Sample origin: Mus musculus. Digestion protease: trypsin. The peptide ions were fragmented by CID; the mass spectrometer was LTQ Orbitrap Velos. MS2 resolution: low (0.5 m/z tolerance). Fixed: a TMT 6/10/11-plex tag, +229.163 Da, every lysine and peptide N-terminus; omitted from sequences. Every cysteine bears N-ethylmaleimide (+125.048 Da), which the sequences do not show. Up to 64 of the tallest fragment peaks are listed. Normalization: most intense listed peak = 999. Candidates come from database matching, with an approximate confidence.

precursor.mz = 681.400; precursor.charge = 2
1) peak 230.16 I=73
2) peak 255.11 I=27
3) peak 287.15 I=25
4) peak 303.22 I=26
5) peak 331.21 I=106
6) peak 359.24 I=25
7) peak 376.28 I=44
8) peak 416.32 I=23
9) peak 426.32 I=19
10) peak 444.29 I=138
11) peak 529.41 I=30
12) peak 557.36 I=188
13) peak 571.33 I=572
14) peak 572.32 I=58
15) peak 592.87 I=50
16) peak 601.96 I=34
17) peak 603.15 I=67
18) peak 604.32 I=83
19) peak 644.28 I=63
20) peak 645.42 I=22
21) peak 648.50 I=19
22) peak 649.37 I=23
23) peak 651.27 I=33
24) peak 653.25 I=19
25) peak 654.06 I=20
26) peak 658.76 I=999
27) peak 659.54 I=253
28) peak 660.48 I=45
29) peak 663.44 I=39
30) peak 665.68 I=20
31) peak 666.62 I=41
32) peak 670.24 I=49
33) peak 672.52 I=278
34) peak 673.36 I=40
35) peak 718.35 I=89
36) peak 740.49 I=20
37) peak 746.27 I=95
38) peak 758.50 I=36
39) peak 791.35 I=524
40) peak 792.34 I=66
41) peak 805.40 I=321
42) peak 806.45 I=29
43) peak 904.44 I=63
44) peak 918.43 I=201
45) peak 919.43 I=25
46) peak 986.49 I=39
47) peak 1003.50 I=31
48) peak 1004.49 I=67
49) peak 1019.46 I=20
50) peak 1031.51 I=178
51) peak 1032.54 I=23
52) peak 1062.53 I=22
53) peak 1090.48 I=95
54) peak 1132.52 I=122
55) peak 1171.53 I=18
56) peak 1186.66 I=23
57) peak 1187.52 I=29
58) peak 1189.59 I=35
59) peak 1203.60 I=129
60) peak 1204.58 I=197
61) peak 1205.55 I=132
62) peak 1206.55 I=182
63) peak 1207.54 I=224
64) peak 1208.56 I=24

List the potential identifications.
TLLSNCK, probability 0.99

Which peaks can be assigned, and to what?
303.22 [a1], 331.21 [b1], 359.24 [y1-NH3], 376.28 [y1], 416.32 [a2], 426.32 [b2-H2O], 444.29 [b2], 529.41 [a3], 557.36 [b3], 604.32 [y2], 644.28 [b4], 645.42 [b4+i], 672.52 [parent-H2O²⁺], 718.35 [y3], 740.49 [b5-H2O], 758.50 [b5], 805.40 [y4], 806.45 [y4+i], 918.43 [y5], 919.43 [y5+i], 986.49 [b6], 1031.51 [y6], 1032.54 [y6+i]

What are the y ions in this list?
y1, y2, y3, y4, y5 and y6.

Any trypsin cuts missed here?
No, none.